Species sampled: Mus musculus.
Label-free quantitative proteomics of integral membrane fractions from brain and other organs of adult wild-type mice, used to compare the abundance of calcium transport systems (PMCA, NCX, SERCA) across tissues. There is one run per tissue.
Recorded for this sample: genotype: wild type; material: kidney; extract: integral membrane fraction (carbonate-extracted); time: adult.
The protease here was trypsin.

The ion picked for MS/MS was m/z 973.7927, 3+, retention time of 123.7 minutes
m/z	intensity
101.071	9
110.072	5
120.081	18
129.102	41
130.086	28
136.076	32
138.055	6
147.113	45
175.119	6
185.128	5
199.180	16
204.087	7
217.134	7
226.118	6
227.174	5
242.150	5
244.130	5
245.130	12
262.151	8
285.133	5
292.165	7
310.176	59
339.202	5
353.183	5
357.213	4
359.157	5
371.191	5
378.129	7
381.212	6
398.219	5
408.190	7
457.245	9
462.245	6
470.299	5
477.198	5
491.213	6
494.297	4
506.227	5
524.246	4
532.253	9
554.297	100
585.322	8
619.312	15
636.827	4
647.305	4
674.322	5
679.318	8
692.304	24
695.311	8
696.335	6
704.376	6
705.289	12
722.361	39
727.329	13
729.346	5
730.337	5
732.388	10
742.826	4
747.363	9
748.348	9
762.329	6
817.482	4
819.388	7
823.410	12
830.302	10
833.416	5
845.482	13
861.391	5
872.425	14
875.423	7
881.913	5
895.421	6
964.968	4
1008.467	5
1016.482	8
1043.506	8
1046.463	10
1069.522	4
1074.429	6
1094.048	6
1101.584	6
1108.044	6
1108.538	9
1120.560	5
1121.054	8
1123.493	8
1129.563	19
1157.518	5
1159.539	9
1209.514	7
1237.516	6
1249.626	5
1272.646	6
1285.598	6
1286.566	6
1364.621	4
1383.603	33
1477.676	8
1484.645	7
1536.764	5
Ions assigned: Imm-Q at 101.071, Imm-F at 120.081, y1-H2O+ at 129.102, y1-NH3+ at 130.086, Imm-Y at 136.076, y1+ at 147.113, a2+ at 199.180, internal-PF-CO at 217.134, b2+ at 227.174, internal-LQ at 242.150, internal-KD at 244.130, internal-PF at 245.130, y2-H2O+ at 292.165, y2+ at 310.176, internal-IKD at 357.213, internal-KDD at 359.157, internal-DDF at 378.129, internal-PFY at 408.190, y3+ at 457.245, b4+ at 470.299, internal-TPYD at 477.198, internal-DDFL at 491.213, internal-KDDF at 506.227, internal-PYDR at 532.253, y4+ at 554.297, b5+ at 585.322, b11++ at 636.827, internal-PYDRF at 679.318, y10++ at 692.304, y5+ at 705.289, b6+ at 732.388, y11++ at 742.826, a7+ at 817.482, b7+ at 845.482, y7+ at 1008.467, b9+ at 1101.584, b18++ at 1108.044, b18++ 13C at 1108.538, y8+ at 1123.493, b11+ at 1272.646, y9+ at 1286.566, y10+ at 1383.603, y11+ at 1484.645, b13+ at 1536.764
Ranking:
* LIKDDFLQQNGYTPYDRFC[+47.9847]PFYK (0.90)
Mods: trioxidation on C19
Theoretical neutral mass: 2918.3585 Da
Mass error: -0.8 ppm
Matched intensity: 60%
Cleavages seen: 17 of 22
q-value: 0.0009
Taxon: Mus musculus